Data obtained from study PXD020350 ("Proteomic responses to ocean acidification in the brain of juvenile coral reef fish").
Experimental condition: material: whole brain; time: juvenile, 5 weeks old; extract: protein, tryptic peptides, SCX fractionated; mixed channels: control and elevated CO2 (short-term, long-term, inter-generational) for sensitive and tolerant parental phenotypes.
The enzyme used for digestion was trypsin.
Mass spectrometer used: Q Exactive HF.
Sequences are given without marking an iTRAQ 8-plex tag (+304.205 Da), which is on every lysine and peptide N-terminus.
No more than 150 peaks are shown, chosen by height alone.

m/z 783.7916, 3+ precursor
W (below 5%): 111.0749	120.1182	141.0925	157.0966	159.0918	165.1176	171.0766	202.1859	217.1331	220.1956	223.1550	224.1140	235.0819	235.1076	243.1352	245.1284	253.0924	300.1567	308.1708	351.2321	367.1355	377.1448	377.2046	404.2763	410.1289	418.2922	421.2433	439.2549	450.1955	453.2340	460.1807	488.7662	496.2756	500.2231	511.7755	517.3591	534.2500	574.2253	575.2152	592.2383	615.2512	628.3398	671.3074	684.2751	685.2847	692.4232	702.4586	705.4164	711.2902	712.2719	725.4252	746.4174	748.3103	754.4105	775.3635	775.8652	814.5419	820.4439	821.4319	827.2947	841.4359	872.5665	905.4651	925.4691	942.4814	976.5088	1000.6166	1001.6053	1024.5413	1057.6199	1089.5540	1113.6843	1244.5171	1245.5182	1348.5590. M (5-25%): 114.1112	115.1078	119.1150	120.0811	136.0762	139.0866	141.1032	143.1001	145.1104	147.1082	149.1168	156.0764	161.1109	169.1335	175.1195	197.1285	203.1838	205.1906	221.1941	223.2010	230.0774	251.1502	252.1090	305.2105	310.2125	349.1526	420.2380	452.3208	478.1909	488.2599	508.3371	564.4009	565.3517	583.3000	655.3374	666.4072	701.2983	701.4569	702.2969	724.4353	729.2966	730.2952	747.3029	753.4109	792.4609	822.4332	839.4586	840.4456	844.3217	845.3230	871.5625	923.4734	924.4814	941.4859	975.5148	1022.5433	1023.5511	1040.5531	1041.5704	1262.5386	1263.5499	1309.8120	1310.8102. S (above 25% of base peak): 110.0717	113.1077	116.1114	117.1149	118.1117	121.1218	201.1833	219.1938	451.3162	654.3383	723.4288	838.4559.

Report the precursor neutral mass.
Neutral mass: 2348.353 Da; formula: (m/z − 1.00728) × 3.

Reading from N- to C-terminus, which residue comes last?
Residue: lysine (K).

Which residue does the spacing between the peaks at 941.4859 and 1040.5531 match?
Difference 99.0672, in line with valine (V) (residue mass 99.0684).

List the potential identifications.
* DYAVSTVPVLEGLHLK, 0.99

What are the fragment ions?
116.1114 reporter ion; 121.1218 reporter ion; 113.1077 reporter ion; 110.0717 immonium H; 451.3162 y1; 117.1149 reporter ion; 118.1117 reporter ion; 654.3383 b3; 564.4009 y2; 420.2380 b1; 923.4734 b6-H2O; 701.4569 y3; 114.1112 reporter ion; 1309.8120 y9; 753.4109 b4; 305.2105 tag ion; 1040.5531 b7; 115.1078 reporter ion; 1022.5433 b7-H2O; 119.1150 reporter ion; 871.5625 y5; 583.3000 b2; 941.4859 b6; 822.4332 b5-H2O; 136.0762 immonium Y; 1310.8102 y9 isotope; 840.4456 b5; 1023.5511 b7-H2O isotope; 924.4814 b6-H2O isotope; 452.3208 y1 isotope; 655.3374 b3 isotope; 310.2125 PVL internal; 754.4105 b4 isotope; 300.1567 LEG internal; 439.2549 PVLE internal; 496.2756 PVLEG internal; 702.4586 y3 isotope; 1113.6843 y7; 351.2321 y3^2+; 308.1708 GLH internal; 942.4814 b6 isotope; 872.5665 y5 isotope; 421.2433 b1 isotope; 120.1182 reporter ion; 814.5419 y4; 111.0749 immonium H isotope

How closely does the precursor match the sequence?
Calculation gives m/z 783.7928, hence an error of -1.5 ppm.

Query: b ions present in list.
b1, b2, b3, b4, b5, b6 and b7.

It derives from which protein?
Dimethylarginine dimethylaminohydrolase 1 (A0A3Q1FVU9), residues 86 to 101.